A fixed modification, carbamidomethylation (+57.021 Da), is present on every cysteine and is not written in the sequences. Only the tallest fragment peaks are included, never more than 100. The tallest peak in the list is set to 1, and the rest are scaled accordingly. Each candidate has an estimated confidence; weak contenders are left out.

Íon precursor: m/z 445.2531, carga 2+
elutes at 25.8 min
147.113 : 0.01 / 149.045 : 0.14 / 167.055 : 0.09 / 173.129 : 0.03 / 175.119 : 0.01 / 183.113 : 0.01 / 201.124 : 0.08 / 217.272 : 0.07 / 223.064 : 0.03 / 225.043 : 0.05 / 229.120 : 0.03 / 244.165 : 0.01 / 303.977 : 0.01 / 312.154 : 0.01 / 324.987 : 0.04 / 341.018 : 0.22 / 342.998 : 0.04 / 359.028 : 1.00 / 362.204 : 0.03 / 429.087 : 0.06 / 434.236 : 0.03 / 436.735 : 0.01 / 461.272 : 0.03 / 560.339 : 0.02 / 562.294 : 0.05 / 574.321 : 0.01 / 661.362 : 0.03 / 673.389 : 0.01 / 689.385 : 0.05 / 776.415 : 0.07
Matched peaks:
- y1, 147.11
- y4, 362.20
- y5, 461.27
- y6, 560.34
- y7, 689.39
- y8, 776.42
- b2, 201.12
- b2-H2O, 183.11
- b3-H2O, 312.15
- a2, 173.13
- p-NH3++, 436.74
Interpretation: LSEVVGTGK
Confidence in the match: 0.99
Mods: none
Error: +0.0 ppm
Intensity explained: 16%
Organism: Danio rerio

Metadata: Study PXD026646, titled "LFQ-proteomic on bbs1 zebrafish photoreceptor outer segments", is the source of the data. The sample material stems from Danio rerio. Sample conditions: material: photoreceptor outer segments (retina); genotype: wild type sibling; time: adult, 5 months; extract: sucrose gradient enriched outer segments. The peptides come from proteins digested with trypsin. Which instrument and fragmentation? Q Exactive HF and HCD.